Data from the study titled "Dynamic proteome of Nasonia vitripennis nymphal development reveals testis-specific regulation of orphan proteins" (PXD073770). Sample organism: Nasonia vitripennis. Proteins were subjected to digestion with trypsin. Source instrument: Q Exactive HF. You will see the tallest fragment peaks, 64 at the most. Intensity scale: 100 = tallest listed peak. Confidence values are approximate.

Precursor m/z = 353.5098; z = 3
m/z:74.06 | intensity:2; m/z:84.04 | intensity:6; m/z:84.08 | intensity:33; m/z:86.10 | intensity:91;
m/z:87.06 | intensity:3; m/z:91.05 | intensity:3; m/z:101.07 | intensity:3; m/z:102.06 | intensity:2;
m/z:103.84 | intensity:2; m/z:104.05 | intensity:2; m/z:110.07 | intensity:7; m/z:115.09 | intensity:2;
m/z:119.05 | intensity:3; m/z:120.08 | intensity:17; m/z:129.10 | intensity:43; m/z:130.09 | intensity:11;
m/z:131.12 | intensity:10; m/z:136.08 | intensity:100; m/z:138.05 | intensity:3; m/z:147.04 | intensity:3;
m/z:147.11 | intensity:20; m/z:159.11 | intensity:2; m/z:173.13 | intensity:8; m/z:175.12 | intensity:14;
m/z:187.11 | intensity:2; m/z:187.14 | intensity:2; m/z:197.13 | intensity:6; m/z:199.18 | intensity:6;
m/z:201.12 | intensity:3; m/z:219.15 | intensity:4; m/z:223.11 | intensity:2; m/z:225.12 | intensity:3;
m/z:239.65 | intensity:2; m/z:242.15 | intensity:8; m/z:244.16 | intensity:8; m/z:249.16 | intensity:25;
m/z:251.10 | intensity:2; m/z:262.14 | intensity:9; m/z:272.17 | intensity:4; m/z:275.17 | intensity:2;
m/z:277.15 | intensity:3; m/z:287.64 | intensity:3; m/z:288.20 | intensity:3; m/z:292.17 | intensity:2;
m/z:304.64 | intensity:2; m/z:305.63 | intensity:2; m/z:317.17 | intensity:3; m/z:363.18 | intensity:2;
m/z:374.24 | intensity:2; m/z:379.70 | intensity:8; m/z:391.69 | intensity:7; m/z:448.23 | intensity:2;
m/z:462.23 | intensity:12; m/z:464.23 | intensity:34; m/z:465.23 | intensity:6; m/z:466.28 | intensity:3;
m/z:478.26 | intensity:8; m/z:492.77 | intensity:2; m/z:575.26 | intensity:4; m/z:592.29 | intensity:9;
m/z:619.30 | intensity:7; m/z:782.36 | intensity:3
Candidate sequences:
1. YLYNKDDK (99%)
Modified residues: none
Chemical formula: C48H71N11O16
Error: -0.4 ppm
Cleavages seen: 5 of 7
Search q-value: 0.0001
Labelled peaks: {"74.06": "y1 2+", "84.08": "imm K-NH3", "86.10": "imm L/I", "87.06": "imm N", "129.10": "y1-H2O", "130.09": "y1-NH3", "136.08": "imm Y", "147.11": "y1", "249.16": "a2", "262.14": "y2", "277.15": "b2", "391.69": "y6 2+", "448.23": "y7 2+", "619.30": "y5", "782.36": "y6"}